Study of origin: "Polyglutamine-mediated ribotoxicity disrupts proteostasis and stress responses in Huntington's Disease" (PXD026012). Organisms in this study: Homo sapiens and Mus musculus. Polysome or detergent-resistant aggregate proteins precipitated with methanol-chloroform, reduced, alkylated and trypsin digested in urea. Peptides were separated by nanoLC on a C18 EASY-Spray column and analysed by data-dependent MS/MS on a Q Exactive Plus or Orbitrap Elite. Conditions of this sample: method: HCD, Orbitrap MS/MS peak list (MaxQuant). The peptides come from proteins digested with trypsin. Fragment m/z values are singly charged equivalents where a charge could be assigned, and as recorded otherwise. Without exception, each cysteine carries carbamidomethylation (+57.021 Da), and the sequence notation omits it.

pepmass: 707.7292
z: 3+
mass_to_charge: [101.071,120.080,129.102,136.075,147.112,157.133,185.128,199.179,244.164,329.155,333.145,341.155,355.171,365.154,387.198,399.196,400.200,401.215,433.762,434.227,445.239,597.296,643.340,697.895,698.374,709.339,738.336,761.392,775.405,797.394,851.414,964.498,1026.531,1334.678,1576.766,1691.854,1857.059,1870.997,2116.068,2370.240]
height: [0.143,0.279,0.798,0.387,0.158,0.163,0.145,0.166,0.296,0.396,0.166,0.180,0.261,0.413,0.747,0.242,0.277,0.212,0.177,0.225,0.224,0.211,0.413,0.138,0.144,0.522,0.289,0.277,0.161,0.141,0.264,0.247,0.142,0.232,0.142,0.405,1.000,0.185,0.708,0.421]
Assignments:
| m/z | ion |
|---|---|
| 738.336 | y6 |
| 851.414 | y7 |
| 964.498 | y8 |
| 136.075 | imm(Y) |
Potential peptides:
#1 TKTLVKNCIVLIDSTPYR, probability 0.60